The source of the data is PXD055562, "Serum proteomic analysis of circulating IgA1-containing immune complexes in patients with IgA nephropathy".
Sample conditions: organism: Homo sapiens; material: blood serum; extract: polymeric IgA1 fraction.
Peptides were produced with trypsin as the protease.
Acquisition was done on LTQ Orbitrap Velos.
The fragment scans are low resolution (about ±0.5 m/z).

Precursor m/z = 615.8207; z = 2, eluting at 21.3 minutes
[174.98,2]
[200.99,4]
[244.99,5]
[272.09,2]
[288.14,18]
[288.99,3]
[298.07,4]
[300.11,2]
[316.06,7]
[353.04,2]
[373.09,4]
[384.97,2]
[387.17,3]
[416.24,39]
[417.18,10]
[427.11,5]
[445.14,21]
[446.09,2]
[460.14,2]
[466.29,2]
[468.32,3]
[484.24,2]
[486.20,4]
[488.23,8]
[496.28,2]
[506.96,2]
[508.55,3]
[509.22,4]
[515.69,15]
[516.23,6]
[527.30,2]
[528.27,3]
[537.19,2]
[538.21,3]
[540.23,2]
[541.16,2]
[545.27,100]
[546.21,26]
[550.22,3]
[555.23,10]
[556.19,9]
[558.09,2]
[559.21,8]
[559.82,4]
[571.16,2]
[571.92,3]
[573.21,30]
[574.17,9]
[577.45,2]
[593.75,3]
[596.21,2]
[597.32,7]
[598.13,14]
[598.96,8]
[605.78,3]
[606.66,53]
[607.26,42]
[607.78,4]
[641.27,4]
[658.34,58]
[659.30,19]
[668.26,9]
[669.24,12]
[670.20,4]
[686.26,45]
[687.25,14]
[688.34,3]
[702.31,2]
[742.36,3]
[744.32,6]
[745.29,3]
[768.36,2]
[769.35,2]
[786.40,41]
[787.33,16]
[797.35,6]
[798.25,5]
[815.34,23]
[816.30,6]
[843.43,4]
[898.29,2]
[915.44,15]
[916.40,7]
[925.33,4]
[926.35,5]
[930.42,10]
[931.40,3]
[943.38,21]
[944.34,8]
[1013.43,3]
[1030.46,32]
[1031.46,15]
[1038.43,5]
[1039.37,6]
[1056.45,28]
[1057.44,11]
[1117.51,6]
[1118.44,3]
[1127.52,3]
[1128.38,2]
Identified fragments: 174.98 y1, 288.14 y2, 416.24 y3, 545.27 y4, 658.34 y5, 373.09 b4, 573.21 b6, 686.26 b7, 815.34 b8, 943.38 b9, 1056.45 b10, 527.30 y4-H2O, 528.27 y4-NH3, 641.27 y5-NH3, 555.23 b6-H2O, 668.26 b7-H2O, 797.35 b8-H2O, 925.33 b9-H2O, 926.35 b9-NH3, 1038.43 b10-H2O, 1039.37 b10-NH3, 915.44 a9, 606.66 p-H2O(2+), 417.18 y3 13C, 546.21 y4 13C, 574.17 b6 13C, 659.30 y5 13C, 687.25 b7 13C, 816.30 b8 13C, 944.34 b9 13C, 1057.44 b10 13C
Candidate: GLSDAELEQIR (fairly confident)
Elemental formula: C51H87N15O20; Calculated mass: 1229.6252 Da; Error: +1.4 ppm; Intensity explained: 58%; Observed mass: 1229.627 Da